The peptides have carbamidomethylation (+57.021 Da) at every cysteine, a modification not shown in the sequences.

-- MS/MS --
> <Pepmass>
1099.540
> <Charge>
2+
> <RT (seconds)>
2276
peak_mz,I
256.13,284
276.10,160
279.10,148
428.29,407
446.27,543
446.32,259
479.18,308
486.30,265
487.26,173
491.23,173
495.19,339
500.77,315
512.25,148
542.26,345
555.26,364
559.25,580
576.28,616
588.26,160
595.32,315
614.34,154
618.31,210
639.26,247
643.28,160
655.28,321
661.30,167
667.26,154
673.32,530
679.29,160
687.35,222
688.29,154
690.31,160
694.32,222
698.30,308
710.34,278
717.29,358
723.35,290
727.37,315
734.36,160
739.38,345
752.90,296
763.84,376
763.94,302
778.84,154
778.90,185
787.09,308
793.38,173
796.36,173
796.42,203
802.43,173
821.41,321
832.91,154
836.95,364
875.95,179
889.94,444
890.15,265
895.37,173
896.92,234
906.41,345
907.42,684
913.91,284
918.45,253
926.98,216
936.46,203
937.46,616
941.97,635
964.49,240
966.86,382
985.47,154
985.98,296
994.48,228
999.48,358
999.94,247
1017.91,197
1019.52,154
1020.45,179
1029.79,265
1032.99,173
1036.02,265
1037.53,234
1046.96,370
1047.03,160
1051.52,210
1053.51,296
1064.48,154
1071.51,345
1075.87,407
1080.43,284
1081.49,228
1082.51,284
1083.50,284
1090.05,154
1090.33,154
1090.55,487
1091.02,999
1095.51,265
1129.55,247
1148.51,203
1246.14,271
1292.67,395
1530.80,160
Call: ISDSEFNILQSQFAGDKGNK
ID confidence: probable
Calculated monoisotopic mass: 2197.0651 Da
Explained intensity: 19%
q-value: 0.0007
From protein: Translation initiation factor IF-2 (infB, A0A444VUC0)
Measured neutral mass: 2197.065 Da
Order not shown by the fragments: I1-S2, S4-F6, N7-I8, Q12-A14, G15-D16, K17-K20
Fragment matches:
mz,ion
1091.02,precursor-NH3^2
941.97,y17^2
446.27,y4
1090.55,precursor-H2O^2
889.94,y16-NH3^2
1292.67,y12
999.48,y18^2
906.41,b8
1129.55,b10-H2O
964.49,y9
618.31,y6
1051.52,y10
679.29,b6
1019.52,b9

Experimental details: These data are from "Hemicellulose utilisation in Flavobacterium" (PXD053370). Species: Flavobacterium sp. F52. Recorded for this sample: material: whole cells; medium: minimal A medium with glucose. Enzyme used for proteolysis: trypsin. Instrument | Orbitrap Fusion.